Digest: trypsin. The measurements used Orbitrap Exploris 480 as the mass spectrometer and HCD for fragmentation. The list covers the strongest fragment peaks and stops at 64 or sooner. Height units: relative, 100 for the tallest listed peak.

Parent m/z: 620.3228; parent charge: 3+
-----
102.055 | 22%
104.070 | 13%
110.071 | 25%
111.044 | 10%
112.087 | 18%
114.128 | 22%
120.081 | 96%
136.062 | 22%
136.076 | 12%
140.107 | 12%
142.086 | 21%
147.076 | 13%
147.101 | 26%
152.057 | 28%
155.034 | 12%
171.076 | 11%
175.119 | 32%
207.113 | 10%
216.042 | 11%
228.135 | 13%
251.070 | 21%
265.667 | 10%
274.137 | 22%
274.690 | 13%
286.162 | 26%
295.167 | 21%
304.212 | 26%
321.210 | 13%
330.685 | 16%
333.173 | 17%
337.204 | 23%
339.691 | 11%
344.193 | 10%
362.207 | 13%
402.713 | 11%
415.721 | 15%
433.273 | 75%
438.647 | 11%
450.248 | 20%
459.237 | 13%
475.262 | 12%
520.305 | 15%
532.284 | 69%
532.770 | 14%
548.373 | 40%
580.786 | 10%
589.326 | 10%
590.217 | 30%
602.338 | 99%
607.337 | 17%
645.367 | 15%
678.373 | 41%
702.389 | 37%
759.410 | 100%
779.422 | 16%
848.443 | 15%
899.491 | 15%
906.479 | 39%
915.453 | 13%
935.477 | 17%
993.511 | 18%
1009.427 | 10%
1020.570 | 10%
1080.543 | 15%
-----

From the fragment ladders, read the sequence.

The precursor appears at m/z 620.3228 with charge 3+; its neutral mass is 1857.947 Da.

y-ion ladder, read starting at the C-terminus, from H2O plus a proton (19.018):
y1 175.119: +156.101 = R
y? 475.262: +300.143 = an unassigned stretch
y? 532.284: +57.022 = G
y? 645.367: +113.083 = L/I
y? 702.389: +57.022 = G
y? 759.410: +57.021 = G
y? 906.479: +147.069 = F
y? 993.511: +87.032 = S
y? 1080.543: +87.032 = S
Beyond the last y ion, up to the whole peptide (MH+): 778.41 = an unassigned stretch

The b-ion series, read from the N-terminus, with a start of 1.007 (one proton):
b1 433.273: +432.266 = Q with the terminal +304.21
b2 520.305: +87.032 = S
b3 607.337: +87.032 = S
b4 678.373: +71.036 = A
b5 779.422: +101.049 = T

From these steps alone: [+304.2071]-QSSATSSFGGLG[300.143]R. Read L as L or I.

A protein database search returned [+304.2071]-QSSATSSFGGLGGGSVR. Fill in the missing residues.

GGSV accounts for the 300.143 gap (calc. 300.143).
Total: 1857.951 Da calculated, 1857.947 Da from the precursor.

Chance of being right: 0.99
Matched peaks: y9 (759.410), immonium F (120.081), b1 (433.273), y6 (532.284), b4 (678.373), y10 (906.479), y8 (702.389), y1 (175.119), y11 (993.511), immonium R-NH3 (112.087), b7-H2O (935.477), b3 (607.337), b5 (779.422), b6-H2O (848.443), b2 (520.305), y12 (1080.543), y7 (645.367), int(GGL) (228.135), y5 (475.262), y3-NH3 (344.193), b3-H2O (589.326)